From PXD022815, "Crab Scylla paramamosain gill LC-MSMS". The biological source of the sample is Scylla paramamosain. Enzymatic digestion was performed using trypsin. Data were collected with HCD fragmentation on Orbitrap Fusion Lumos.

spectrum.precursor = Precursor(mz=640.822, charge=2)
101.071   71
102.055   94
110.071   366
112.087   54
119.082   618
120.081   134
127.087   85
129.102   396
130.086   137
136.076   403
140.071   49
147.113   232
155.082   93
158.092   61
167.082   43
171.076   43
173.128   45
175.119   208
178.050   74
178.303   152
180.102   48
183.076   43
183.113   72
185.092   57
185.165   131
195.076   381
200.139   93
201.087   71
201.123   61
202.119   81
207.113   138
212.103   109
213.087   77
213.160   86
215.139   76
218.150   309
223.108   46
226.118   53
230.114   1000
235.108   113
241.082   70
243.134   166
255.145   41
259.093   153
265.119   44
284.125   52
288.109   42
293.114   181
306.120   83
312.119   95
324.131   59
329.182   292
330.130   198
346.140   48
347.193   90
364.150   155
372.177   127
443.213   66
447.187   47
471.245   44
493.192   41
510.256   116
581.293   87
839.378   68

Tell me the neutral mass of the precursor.
The value is 1279.629 Da, the product of (m/z − 1.00728) and 2.

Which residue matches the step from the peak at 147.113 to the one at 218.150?
Peak-to-peak difference 71.037; matches alanine (A), residue mass 71.037.

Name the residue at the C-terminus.
K, lysine.

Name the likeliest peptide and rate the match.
{"TQVIEEAYEAK": "99%"}

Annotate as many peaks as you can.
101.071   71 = immonium Q
102.055   94 = immonium E
110.071   366 = ?
112.087   54 = ?
119.082   618 = ?
120.081   134 = ?
127.087   85 = ?
129.102   396 = y1-H2O
130.086   137 = y1-NH3
136.076   403 = immonium Y
140.071   49 = ?
147.113   232 = y1
155.082   93 = ?
158.092   61 = ?
167.082   43 = ?
171.076   43 = ?
173.128   45 = ?
175.119   208 = ?
178.050   74 = ?
178.303   152 = ?
180.102   48 = ?
183.076   43 = ?
183.113   72 = ?
185.092   57 = ?
185.165   131 = ?
195.076   381 = ?
200.139   93 = y2-H2O
201.087   71 = ?
201.123   61 = y2-NH3
202.119   81 = a2
207.113   138 = ?
212.103   109 = b2-H2O
213.087   77 = b2-NH3
213.160   86 = ?
215.139   76 = ?
218.150   309 = y2
223.108   46 = ?
226.118   53 = ?
230.114   1000 = b2
235.108   113 = ?
241.082   70 = ?
243.134   166 = ?
255.145   41 = ?
259.093   153 = ?
265.119   44 = ?
284.125   52 = ?
288.109   42 = ?
293.114   181 = ?
306.120   83 = ?
312.119   95 = int. EEA-H2O
324.131   59 = ?
329.182   292 = b3
330.130   198 = int. EEA
346.140   48 = int. EAY-H2O
347.193   90 = y3
364.150   155 = int. EAY
372.177   127 = int. IEE
443.213   66 = int. IEEA
447.187   47 = ?
471.245   44 = int. VIEE
493.192   41 = int. EEAY
510.256   116 = y4
581.293   87 = y5
839.378   68 = y7

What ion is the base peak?
m/z 230.114 is assigned as b2, that is, the first 2 residues (TQ), charge 1+.

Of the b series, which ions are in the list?
b2 and b3.